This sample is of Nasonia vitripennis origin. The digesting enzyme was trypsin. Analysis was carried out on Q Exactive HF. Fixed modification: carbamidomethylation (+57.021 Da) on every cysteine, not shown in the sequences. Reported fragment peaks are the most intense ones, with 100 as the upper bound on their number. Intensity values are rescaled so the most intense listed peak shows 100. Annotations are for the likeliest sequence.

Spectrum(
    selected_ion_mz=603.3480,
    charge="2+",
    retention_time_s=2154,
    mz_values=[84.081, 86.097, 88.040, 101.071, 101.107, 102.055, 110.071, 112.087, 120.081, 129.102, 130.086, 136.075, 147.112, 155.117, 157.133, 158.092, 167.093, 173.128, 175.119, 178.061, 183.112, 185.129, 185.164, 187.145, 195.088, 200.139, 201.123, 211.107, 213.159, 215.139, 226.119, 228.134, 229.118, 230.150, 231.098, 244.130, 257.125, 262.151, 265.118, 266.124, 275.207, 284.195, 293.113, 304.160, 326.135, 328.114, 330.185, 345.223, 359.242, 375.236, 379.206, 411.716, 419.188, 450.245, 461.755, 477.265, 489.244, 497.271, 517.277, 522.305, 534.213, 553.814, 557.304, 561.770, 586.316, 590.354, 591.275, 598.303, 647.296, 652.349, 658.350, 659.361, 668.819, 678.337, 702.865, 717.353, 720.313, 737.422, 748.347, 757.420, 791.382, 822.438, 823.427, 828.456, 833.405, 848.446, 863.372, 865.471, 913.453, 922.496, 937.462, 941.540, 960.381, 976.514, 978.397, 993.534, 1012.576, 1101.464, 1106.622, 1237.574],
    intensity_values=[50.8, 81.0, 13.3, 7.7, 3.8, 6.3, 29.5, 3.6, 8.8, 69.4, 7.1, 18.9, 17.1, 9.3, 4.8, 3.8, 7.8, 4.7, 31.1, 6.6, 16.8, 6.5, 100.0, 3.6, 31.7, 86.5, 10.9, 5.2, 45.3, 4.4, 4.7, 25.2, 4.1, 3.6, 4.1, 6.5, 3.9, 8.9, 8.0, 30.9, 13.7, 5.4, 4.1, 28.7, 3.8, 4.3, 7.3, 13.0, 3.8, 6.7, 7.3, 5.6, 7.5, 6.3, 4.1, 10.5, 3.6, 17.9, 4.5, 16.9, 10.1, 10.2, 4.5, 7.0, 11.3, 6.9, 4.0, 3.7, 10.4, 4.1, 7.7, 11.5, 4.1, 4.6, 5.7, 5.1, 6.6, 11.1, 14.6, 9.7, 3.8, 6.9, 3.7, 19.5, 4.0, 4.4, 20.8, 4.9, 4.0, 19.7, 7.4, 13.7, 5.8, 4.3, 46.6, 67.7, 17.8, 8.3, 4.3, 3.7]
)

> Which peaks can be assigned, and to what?
mz,ion
84.081,immonium K-NH3
86.097,immonium L/I
88.040,immonium D
101.071,immonium Q
101.107,immonium K
120.081,immonium F
129.102,y1-H2O
130.086,y1-NH3
147.112,y1
185.164,a2
213.159,b2
257.125,internal-AGQ
275.207,y2
284.195,b3
461.755,y8²⁺
477.265,y4
497.271,y9²⁺
553.814,y10²⁺
590.354,y5
737.422,y6
848.446,y7-NH3
865.471,y7
922.496,y8
976.514,y9-NH3
993.534,y9
1106.622,y10

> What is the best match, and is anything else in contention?
VIAGQFLSDKK - confident

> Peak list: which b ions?
b2 and b3.

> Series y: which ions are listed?
y1, y2, y4, y5, y6, y7, y8, y9 and y10.

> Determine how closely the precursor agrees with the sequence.
Calculated m/z 603.3481 implies an error of -0.1 ppm.